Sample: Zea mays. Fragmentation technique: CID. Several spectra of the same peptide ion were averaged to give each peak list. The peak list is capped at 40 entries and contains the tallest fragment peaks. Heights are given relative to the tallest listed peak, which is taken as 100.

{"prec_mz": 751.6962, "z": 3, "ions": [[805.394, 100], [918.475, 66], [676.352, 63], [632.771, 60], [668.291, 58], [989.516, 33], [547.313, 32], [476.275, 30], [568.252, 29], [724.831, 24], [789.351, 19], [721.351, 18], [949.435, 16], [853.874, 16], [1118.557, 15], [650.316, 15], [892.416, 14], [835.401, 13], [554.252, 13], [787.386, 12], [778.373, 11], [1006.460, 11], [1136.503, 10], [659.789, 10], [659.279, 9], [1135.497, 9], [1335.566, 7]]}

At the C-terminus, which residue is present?
Arginine (R)

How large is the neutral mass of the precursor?
From (m/z − 1.00728) × 3 we get 2252.067 Da.

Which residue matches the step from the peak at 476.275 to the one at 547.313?
The observed gap, 71.038, agrees with the residue mass of alanine (A), 71.037.

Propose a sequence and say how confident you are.
1. APHTTAAAGGGGGEEALEEASTLR, 0.99

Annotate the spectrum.
  805.394 y7
  918.475 y8
  676.352 y6
  632.771 b15 2+
  668.291 b16 2+
  989.516 y9
  547.313 y5
  476.275 y4
  568.252 b14 2+
  724.831 b17 2+
  789.351 b18 2+
  721.351 b8
  949.435 b12
  853.874 b19 2+
  1118.557 y10
  650.316 b7
  892.416 b11
  835.401 b10
  787.386 y7-H2O
  778.373 b9
  1006.460 b13
  1136.503 b14 M+1
  659.789 b16-H2O 2+ M+1
  659.279 b16-H2O 2+
  1135.497 b14
  1335.566 b16